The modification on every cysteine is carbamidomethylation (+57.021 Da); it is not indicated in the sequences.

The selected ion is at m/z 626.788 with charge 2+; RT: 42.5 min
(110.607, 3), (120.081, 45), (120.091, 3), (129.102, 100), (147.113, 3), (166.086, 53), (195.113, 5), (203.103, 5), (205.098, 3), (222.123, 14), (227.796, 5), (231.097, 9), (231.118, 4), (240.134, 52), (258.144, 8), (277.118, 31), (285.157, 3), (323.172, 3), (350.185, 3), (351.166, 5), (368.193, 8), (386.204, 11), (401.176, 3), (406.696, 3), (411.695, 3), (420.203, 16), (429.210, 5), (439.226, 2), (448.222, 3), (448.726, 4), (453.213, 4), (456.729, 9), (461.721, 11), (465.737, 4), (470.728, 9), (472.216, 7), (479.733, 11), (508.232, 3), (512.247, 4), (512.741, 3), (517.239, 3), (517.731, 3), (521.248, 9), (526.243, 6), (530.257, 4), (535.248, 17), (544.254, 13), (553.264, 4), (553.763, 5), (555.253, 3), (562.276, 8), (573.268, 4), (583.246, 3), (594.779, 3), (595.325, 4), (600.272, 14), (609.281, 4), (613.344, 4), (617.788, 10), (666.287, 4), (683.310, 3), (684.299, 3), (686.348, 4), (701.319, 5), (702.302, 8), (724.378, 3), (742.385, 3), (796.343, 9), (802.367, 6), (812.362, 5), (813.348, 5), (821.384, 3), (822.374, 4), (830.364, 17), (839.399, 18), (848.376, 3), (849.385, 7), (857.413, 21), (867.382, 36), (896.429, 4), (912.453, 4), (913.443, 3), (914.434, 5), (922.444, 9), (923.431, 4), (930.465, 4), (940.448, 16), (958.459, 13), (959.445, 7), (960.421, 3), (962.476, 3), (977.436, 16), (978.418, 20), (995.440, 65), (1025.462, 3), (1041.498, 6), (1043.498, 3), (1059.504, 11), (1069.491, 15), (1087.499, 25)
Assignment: EKQAREDTEF (90%)
Molecular formula: C52H81N15O21 | Matched intensity: 61% | Source protein: Calcyclin-binding protein (Cacybp, Q9CXW3) | Taxon: Mus musculus | Residues whose order the peaks leave open: none
Assignments:
166.086,y1 +F
796.343,y6
867.382,y7 +A
995.440,y8 +Q
562.276,y9^2+ +K
258.144,b2 +EK
386.204,b3 +Q
613.344,b5 +AR
742.385,b6 +E
857.413,b7 +D
429.210,b7^2+
958.459,b8 +T
479.733,b8^2+
1087.499,b9 +E
544.254,b9^2+
277.118,y2-18
977.436,y8-18
978.418,y8-17
553.264,y9-18^2+
553.763,y9-17^2+
240.134,b2-18
368.193,b3-18
439.226,b4-18
595.325,b5-18
724.378,b6-18
839.399,b7-18
420.203,b7-18^2+
940.448,b8-18
470.728,b8-18^2+
1069.491,b9-18
535.248,b9-18^2+
930.465,a8
1059.504,a9
617.788,prec-18^2+
203.103,internal TE-28
231.097,internal TE
401.176,internal RED
472.216,internal ARED
120.081,F immonium

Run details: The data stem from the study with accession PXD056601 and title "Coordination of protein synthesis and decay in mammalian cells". Species sampled: Mus musculus. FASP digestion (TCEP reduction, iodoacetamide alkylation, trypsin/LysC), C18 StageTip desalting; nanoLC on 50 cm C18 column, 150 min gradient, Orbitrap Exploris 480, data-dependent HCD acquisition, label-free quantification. Digested with trypsin. Spectra were recorded on Orbitrap Exploris 480 using HCD fragmentation.